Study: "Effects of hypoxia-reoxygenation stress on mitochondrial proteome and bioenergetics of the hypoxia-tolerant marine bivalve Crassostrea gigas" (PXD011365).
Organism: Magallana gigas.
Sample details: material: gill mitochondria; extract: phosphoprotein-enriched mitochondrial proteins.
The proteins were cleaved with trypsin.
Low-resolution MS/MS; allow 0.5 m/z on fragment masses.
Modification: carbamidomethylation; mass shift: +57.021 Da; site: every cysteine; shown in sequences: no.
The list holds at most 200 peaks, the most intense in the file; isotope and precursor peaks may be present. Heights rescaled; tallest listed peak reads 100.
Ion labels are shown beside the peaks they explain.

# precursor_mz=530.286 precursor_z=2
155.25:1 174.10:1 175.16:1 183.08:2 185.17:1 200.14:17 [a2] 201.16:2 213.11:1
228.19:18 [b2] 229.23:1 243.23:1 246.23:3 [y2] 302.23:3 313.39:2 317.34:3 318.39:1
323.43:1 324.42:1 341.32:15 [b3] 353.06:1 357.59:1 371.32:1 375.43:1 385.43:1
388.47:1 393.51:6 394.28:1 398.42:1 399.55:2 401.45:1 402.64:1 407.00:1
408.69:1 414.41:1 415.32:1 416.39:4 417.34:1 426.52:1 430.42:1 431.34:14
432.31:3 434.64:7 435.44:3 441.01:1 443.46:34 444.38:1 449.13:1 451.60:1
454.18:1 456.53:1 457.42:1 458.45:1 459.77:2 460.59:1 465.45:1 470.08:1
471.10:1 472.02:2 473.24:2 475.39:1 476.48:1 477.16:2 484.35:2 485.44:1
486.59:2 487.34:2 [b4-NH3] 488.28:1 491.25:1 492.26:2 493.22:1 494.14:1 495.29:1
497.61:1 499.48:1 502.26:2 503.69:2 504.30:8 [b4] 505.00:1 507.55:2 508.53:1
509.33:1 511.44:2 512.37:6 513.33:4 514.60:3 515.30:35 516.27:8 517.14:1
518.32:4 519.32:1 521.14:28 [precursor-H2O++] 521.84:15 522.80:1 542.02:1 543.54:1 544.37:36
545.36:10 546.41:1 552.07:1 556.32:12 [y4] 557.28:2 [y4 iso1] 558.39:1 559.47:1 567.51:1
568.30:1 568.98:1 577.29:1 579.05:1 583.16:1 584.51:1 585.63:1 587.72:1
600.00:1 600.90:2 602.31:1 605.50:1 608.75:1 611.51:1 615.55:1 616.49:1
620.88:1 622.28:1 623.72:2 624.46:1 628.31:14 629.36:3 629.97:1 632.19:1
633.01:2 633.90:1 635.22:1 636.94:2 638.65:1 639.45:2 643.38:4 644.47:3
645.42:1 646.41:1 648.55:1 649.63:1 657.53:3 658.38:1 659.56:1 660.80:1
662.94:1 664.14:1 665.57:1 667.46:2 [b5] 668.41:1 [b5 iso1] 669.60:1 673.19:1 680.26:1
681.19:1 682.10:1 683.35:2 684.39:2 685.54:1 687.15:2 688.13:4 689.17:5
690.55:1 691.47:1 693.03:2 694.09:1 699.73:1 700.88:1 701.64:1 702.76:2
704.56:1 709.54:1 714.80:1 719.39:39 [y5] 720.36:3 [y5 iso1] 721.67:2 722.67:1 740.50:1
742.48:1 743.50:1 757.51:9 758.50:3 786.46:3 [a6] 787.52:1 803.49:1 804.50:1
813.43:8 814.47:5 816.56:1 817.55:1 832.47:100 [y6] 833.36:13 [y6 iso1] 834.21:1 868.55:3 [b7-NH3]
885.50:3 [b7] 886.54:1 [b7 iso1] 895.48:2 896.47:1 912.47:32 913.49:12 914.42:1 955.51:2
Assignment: NILYYFAR
Est. probability: 99%
Share of listed intensity explained: 36% | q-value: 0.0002